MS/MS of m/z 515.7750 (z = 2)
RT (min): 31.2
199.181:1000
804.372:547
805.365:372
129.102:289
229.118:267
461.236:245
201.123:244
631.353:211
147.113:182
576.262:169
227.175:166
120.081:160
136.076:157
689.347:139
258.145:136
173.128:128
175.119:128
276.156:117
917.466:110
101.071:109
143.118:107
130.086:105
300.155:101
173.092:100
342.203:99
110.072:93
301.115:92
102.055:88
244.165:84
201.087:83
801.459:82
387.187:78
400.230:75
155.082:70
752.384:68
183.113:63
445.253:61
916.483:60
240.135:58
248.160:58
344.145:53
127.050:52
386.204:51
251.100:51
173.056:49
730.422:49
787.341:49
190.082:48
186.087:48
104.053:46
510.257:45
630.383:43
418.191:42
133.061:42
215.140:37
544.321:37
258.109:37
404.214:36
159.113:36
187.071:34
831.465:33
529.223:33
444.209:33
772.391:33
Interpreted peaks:
ion	m/z
y1 +K	147.113
y2 +E	276.156
y3 +Q	404.214
y4 +G	461.236
y5 +D	576.262
y6 +I	689.347
y7 +D	804.372
y8 +I	917.466
b2 +LI	227.175
b3 +D	342.203
y1-18	129.102
y1-17	130.086
y2-18	258.145
y3-18	386.204
y3-17	387.187
y4-17	444.209
y7-17	787.341
a2	199.181
int. DG	173.056
int. GQ	186.087
int. QE	258.109
int. DGQ	301.115
int. DID	344.145
imm. Q	101.071
imm. E	102.055
Possible identities: {"LIDIDGQEK": "very high"}
Precursor error: +1.2 ppm
Explained intensity: 54%
Protein match: Trans-1,2-dihydrobenzene-1,2-diol dehydrogenase (Dmel\CG3609, Q9VQB4)
Position in protein: 259-267
Species: Drosophila melanogaster
Likely also present: IDAVSVGNVR, charge 2, m/z 515.29; its peaks: y1 175.119, b2 229.118, b3 300.155, y4 445.253, y5 544.321, y6 631.353, y7 730.422, y8 801.459, y9 916.483

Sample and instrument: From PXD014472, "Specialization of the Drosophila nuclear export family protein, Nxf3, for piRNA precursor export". The specimen is from Drosophila melanogaster. Ovaries from about 100 w1118 flies lysed in RIPA buffer, Nxf3 immunoprecipitated with an antibody on protein A/G magnetic beads, trypsin-digested on beads, analysed on a Q Exactive HF and searched with SequestHT in Proteome Discoverer 2.2. Sample details: strain: w1118; material: ovary; genotype: wild type (control); time: 3-5 days old; treatment: Nxf3 immunoprecipitation; extract: anti-Nxf3 immunoprecipitate, on-bead trypsin digest. Proteins were digested with trypsin. Instrument: Q Exactive HF, HCD.